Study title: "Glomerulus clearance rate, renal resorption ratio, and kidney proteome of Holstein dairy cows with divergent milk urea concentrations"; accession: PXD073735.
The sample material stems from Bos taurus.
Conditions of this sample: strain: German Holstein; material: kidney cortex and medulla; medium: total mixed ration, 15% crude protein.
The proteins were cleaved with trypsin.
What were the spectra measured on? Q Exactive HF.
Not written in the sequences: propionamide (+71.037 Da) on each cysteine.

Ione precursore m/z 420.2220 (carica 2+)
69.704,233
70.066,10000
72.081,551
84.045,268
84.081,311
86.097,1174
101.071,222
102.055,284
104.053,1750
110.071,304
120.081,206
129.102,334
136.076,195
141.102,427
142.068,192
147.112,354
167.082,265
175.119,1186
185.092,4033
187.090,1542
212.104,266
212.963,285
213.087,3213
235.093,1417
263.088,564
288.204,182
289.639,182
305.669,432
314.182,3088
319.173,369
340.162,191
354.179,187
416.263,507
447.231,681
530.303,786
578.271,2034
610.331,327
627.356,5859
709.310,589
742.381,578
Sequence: PDPNQLR
Assignment confidence: almost certain, 99%
Molecular formula: C35H58N12O12
Theoretical neutral mass: 838.4297 Da
Error: -0.3 ppm
Explained intensity: 71%
Bond coverage: 6 of 6
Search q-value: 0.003
From protein: Homogentisate 1,2-dioxygenase (HGD, A0A3Q1N7G4)
Neutral mass: 838.429 Da
Order not fixed by the main ion series: none
What each peak is: 70.066 imm(P); 84.045 imm(Q-NH3); 86.097 imm(L/I); 101.071 imm(Q); 175.119 y1; 185.092 a2; 212.104 internal-PN; 213.087 b2; 288.204 y2; 305.669 y5-NH3(2+); 314.182 y5(2+); 340.162 internal-PNQ; 416.263 y3; 530.303 y4; 610.331 y5-NH3; 627.356 y5; 742.381 y6